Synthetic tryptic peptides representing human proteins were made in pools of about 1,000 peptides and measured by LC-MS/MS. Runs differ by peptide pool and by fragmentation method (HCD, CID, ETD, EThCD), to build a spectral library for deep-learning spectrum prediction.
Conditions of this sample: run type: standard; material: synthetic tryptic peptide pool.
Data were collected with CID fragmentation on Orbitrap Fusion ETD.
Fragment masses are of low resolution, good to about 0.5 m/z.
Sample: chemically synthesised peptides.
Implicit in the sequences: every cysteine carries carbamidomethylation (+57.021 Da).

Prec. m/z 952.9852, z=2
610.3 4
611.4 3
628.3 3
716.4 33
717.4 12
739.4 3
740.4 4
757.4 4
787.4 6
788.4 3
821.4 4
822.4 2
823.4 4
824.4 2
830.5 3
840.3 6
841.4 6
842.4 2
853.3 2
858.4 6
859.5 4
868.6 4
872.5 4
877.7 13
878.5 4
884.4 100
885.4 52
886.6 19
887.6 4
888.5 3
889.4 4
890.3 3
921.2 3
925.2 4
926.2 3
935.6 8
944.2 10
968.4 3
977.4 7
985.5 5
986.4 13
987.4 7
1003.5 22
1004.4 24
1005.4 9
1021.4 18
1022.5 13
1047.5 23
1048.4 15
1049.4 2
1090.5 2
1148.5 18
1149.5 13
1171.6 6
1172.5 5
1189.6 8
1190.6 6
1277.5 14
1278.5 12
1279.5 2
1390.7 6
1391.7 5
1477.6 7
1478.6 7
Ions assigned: y6 = 716.4, y7 = 787.4, y8 = 884.4, y9 = 1047.5, y10 = 1148.5, y11 = 1277.5, y12 = 1390.7, y13 = 1477.6, b6 = 628.3, b7 = 757.4, b8 = 858.4, b9 = 1021.4, b11 = 1189.6, b6-H2O = 610.3, b7-H2O = 739.4, b7-NH3 = 740.4, b8-H2O = 840.3, b9-H2O = 1003.5, b9-NH3 = 1004.4, b11-H2O = 1171.6, a10 = 1090.5, parent-H2O²⁺ = 944.2, y6 M+1 = 717.4, y7 M+1 = 788.4, y8 M+1 = 885.4, b9-NH3 M+1 = 1005.4, b9 M+1 = 1022.5, y9 M+1 = 1048.4, y10 M+1 = 1149.5, b11 M+1 = 1190.6, y11 M+1 = 1278.5, y12 M+1 = 1391.7, y13 M+1 = 1478.6
Proposed peptide: LSNLSLETYPAPRESLD (confidence 0.99)
Mods: none
Elemental formula: C83H133N21O30
Monoisotopic mass: 1903.9527 Da
Intensity explained: 76%
Backbone bonds with an ion: 8 of 16
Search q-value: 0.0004
Peptide ends: one end was not made by the enzyme